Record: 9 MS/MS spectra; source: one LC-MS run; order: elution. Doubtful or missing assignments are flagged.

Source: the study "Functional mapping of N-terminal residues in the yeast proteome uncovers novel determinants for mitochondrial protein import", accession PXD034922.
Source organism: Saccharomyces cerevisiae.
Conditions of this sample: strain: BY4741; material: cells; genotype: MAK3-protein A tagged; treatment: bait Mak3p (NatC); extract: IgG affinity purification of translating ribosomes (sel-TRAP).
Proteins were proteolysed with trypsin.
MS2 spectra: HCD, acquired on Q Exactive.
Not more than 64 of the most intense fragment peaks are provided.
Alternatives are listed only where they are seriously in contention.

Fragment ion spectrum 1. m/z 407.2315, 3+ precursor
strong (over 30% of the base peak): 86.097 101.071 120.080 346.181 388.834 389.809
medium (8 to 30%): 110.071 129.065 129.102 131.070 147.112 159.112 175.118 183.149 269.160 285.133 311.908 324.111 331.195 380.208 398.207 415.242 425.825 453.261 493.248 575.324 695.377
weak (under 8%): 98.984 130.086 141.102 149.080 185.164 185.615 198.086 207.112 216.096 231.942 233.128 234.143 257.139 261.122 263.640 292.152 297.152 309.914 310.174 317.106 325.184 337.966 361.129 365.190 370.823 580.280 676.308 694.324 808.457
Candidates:
- GASVPINLHPSK (confidence 0.99)
Mods: none
Elemental formula: C54H90N16O16
Intensity explained: 36%
Identified fragments: 147.112 (y1+), 234.143 (y2+), 331.195 (y3+), 695.377 (y6+), 808.457 (y7+), 453.261 (y8++), 129.065 (b2+), 216.096 (b3+), 129.102 (y1-H2O+), 130.086 (y1-NH3+), 198.086 (b3-H2O+), 297.152 (b4-H2O+), 101.071 (a2+), 325.184 (internal PIN), 365.190 (internal NLH), 575.324 (internal PINLH), 86.097 (imm(L/I)), 110.071 (imm(H))

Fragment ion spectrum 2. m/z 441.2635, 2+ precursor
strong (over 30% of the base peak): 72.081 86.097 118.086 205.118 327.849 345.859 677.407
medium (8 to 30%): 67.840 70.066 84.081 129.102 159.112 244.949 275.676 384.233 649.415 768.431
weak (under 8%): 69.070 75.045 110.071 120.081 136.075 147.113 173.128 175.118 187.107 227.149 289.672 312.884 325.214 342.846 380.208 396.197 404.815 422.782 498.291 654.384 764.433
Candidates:
- INRPPVSV (confidence 0.99)
Mods: none
Elemental formula: C39H68N12O11
Intensity explained: 59%
Protein match: Large ribosomal subunit protein eL18B (RPL18B, P0CX50)
Residues: 57-64
Identified fragments: 118.086 (y1+), 205.118 (y2+), 498.291 (y5+), 654.384 (y6+), 768.431 (y7+), 384.233 (b3+), 289.672 (b5++), 677.407 (b6+), 764.433 (b7+), 187.107 (y2-H2O+), 649.415 (a6+), 70.066 (imm(P)), 72.081 (imm(V)), 86.097 (imm(L/I))

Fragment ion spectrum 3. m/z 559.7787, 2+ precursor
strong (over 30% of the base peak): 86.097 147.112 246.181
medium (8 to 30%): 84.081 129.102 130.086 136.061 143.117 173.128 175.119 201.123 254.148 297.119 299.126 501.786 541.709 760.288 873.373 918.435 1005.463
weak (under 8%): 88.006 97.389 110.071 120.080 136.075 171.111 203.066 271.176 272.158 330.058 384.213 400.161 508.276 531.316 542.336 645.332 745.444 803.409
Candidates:
- LSDSAHFDVK (confidence 0.99)
Mods: none
Elemental formula: C49H75N13O17
Intensity explained: 65%
Protein match: Eukaryotic translation initiation factor 4E (CDC33, P07260)
Residues: 27-36
Identified fragments: 147.112 (y1+), 246.181 (y2+), 508.276 (y4+), 645.332 (y5+), 803.409 (y7+), 918.435 (y8+), 1005.463 (y9+), 201.123 (b2+), 873.373 (b8+), 129.102 (y1-H2O+), 130.086 (y1-NH3+), 173.128 (a2+), 203.066 (internal SD), 400.161 (internal HFD), 84.081 (imm(K-NH3)), 86.097 (imm(L/I)), 110.071 (imm(H)), 120.080 (imm(F))

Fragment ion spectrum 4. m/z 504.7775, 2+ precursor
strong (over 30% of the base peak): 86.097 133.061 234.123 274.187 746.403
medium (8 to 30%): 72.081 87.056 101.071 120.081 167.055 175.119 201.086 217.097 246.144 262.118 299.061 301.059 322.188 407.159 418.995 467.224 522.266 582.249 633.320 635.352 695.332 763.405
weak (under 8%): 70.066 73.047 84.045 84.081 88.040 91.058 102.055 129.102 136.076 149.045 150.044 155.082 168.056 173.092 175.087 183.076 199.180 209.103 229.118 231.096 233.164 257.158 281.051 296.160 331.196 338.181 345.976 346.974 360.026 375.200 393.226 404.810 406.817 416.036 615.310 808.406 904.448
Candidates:
- AHLAEIQLN (confidence 0.99)
Mods: none
Elemental formula: C44H73N13O14
Intensity explained: 31%
Protein match: Large ribosomal subunit protein uL3 (RPL3, P14126)
Residues: 176-184
Identified fragments: 133.061 (y1+), 246.144 (y2+), 209.103 (b2+), 322.188 (b3+), 393.226 (b4+), 522.266 (b5+), 635.352 (b6+), 763.405 (b7+), 229.118 (y2-NH3+), 84.045 (imm(E-H2O)), 86.097 (imm(L/I)), 87.056 (imm(N)), 101.071 (imm(Q)), 102.055 (imm(E))

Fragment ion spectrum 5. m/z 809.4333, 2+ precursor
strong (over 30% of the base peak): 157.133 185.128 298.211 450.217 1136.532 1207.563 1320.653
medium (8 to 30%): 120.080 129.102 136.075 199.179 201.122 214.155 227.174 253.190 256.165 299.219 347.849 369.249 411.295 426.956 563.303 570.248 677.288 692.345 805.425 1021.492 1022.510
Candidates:
- ALILADSEIEISSEK (confidence 0.99)
Mods: none
Elemental formula: C70H120N16O27
Intensity explained: 80%
Protein match: Large ribosomal subunit protein P1A (RPP1A, P05318)
Residues: 11-25
Identified fragments: 450.217 (y4+), 563.303 (y5+), 692.345 (y6+), 805.425 (y7+), 1021.492 (y9+), 1136.532 (y10+), 1207.563 (y11+), 1320.653 (y12+), 185.128 (b2+), 298.211 (b3+), 411.295 (b4+), 129.102 (y1-H2O+), 157.133 (a2+), 199.179 (internal LI-CO), 201.122 (internal IS), 227.174 (internal LI)

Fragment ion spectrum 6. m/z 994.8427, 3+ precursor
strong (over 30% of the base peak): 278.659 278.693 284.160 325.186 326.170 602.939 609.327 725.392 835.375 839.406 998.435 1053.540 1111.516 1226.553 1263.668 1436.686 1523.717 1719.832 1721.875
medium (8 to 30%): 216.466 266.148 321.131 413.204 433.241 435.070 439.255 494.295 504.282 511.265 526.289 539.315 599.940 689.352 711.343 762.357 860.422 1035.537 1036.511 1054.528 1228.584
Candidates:
- LTPNLWAEQPLPVSPLDIYSDEASAQK (confidence 0.90)
Mods: none
Elemental formula: C135H208N32O44
Intensity explained: 73%
Protein match: Small ribosomal subunit protein uS5 (RPS2, P25443)
Residues: 225-251
Identified fragments: 433.241 (y4+), 504.282 (y5+), 835.375 (y8+), 998.435 (y9+), 1111.516 (y10+), 1226.553 (y11+), 1436.686 (y13+), 1523.717 (y14+), 762.357 (y14++), 1719.832 (y16+), 860.422 (y16++), 539.315 (b5+), 725.392 (b6+), 1053.540 (b9+), 1263.668 (b11+), 1035.537 (b9-H2O+), 1036.511 (b9-NH3+), 266.148 (internal PVS-H2O), 284.160 (internal PVS), 325.186 (internal PNL), 326.170 (internal PLD), 413.204 (internal SPLD), 439.255 (internal PLDI), 494.295 (internal PLPVS), 511.265 (internal PNLW), 689.352 (internal PLDIYS), 711.343 (internal PNLWAE)

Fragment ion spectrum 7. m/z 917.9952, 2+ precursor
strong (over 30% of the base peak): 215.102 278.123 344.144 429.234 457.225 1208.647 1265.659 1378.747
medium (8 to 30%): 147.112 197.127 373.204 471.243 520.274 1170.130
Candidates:
- VDEILGPLN(+0.98)EVFFTIK (confidence 0.75)
Identified fragments: 147.112 (y1+), 1208.647 (y10+), 1265.659 (y11+), 1378.747 (y12+), 215.102 (b2+), 344.144 (b3+), 457.225 (b4+), 429.234 (a4+), 471.243 (internal DEIL)

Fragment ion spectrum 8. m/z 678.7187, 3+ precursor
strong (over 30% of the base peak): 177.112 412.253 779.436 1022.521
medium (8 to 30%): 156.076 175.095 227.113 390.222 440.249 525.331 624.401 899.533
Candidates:
- IGLQIVQFINEPSAALLAH (confidence 0.90)
Mods: none
Elemental formula: C94H152N24O26
Intensity explained: 80%
Protein match: Ribosome-associated complex subunit SSZ1 (SSZ1, P38788)
Residues: 164-182
Identified fragments: 156.076 (y1+), 227.113 (y2+), 779.436 (y8+), 390.222 (y8++), 1022.521 (y10+), 412.253 (b4+), 525.331 (b5+), 624.401 (b6+), 899.533 (b8+), 440.249 (internal PSAAL)

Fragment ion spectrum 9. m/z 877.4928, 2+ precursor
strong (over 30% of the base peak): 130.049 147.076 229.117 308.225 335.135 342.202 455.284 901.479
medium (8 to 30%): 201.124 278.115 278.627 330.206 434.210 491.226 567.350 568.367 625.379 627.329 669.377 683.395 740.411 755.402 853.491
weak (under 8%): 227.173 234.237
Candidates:
- DLLLLDVAPLSLGVGMQ (confidence 0.99)
Mods: none
Elemental formula: C79H136N18O24S
Intensity explained: 76%
Identified fragments: 147.076 (y1+), 278.115 (y2+), 335.135 (y3+), 434.210 (y4+), 491.226 (y5+), 901.479 (y9+), 229.117 (b2+), 342.202 (b3+), 455.284 (b4+), 568.367 (b5+), 683.395 (b6+), 853.491 (b8+), 130.049 (y1-NH3+), 201.124 (a2+), 227.173 (internal LL), 567.350 (internal PLSLGV)